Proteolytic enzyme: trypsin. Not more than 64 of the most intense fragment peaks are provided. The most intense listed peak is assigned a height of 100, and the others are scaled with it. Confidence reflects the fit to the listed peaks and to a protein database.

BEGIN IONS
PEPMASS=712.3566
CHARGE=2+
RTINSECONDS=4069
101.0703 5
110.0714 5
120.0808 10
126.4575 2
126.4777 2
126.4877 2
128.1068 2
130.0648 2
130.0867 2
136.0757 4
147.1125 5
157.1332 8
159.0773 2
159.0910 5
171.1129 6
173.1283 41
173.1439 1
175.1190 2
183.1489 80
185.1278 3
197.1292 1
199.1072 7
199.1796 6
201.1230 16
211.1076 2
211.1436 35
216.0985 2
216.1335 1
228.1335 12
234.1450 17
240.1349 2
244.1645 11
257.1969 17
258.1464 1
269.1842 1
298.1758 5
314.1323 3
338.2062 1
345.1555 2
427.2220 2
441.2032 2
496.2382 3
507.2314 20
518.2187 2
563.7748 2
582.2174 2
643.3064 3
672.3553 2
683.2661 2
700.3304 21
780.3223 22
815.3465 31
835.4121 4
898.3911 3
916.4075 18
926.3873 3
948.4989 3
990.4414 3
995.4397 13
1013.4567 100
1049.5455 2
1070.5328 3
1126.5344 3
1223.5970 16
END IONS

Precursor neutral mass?
Computed: 1422.699 Da. Method: (m/z − 1.00728) × 2.

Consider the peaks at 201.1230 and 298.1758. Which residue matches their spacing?
Peak-to-peak difference 97.0528; matches proline (P), residue mass 97.0528.

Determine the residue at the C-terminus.
It is lysine (K).

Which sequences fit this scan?
TVPLPTN(+0.98)GFFDSK
How sure: confident, 99%
Competing matches: -

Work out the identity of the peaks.
imm. F 120.0808, y1-17 130.0867, y1 147.1125, int(PT-28) 171.1129, a2 173.1283, int(PL-28) 183.1489, int(VP) 197.1292, int(PT) 199.1072, b2 201.1230, int(PL) 211.1436, y2-18 216.1335, y2 234.1450, b3 298.1758, int(PTN(+0.98)) 314.1323, y4 496.2382, y9(2+) 507.2314, y10(2+) 563.7748, y5 643.3064, y6 700.3304, y7 815.3465, y8-18 898.3911, y8 916.4075, y9-18 995.4397, y9 1013.4567, y10 1126.5344, y11 1223.5970

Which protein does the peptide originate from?
PRO45 (pro45, A0A8S8ZNA2), residues 238 to 250.

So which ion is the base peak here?
The ion y9 accounts for m/z 1013.4567: the last 9 residues (PTNGFFDSK), charge 1+.

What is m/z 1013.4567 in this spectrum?
Assignment for m/z 1013.4567: y9, i.e. the last 9 residues (PTNGFFDSK), charge 1+.